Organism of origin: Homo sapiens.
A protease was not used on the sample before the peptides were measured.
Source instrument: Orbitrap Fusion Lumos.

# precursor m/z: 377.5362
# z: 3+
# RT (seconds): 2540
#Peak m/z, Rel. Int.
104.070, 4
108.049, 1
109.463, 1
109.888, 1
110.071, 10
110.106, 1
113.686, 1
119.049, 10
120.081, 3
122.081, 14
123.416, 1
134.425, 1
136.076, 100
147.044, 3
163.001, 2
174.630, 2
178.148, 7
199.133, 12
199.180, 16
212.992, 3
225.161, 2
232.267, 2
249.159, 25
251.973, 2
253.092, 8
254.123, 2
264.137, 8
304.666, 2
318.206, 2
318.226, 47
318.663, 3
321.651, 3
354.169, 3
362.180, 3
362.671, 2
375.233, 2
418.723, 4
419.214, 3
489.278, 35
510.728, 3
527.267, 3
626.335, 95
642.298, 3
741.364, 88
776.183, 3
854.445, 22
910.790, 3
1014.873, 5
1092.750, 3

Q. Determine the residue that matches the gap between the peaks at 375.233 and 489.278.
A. Difference 114.045, in line with asparagine (N) (residue mass 114.043).

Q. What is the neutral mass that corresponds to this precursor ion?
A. Applying (m/z − 1.00728) × 3 yields 1129.587 Da.

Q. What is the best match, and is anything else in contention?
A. YIIDHNRTV
ID confidence: high

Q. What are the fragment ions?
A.
136.08 → imm. Y
626.34 → y5
741.36 → y6
489.28 → y4
249.16 → a2
854.45 → y7
110.07 → imm. H
253.09 → DH internal
418.72 → y7-H2O++
362.18 → y6-H2O++
419.21 → y7-NH3++
375.23 → y3
304.67 → y5-H2O++
362.67 → y6-NH3++